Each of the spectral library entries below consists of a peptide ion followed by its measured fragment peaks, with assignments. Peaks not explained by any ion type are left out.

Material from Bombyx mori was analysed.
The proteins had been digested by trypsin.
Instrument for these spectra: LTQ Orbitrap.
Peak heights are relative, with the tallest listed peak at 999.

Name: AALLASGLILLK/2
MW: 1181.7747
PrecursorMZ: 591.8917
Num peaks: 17
256.163 82 b3
369.249 133 b4
373.280 238 y3
412.289 137 a5
440.286 272 b5
486.365 147 y4
509.308 132 b6-18
520.856 332 y10(2+)
527.317 206 b6
656.469 544 y6
697.421 143 b8
743.501 806 y7
810.508 308 b9
814.538 999 y8
923.589 273 b10
927.622 219 y9
1036.675 449 b11
Confidence: very strong, 99%

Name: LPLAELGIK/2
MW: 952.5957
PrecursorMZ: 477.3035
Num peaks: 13
183.148 45 a2
211.143 25 b2
260.195 12 y2
324.226 13 b3
372.235 42 y7(2+)
395.263 11 b4
420.761 999 y8(2+)
430.300 47 y4
524.307 12 b5
559.342 63 y5
743.463 313 y7
807.496 14 b8
840.516 108 y8
Confidence: very strong, 99%

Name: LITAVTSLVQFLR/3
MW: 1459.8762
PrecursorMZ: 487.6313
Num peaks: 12
175.118 72 y1
288.203 128 y2
331.700 142 y5(2+)
431.754 74 y7(2+)
435.270 408 y3
498.328 103 b5
563.328 999 y4
599.375 71 b6
617.859 379 y11(2+)
662.396 463 y5
781.479 169 b8-18
799.490 214 b8
Confidence: very strong, 99%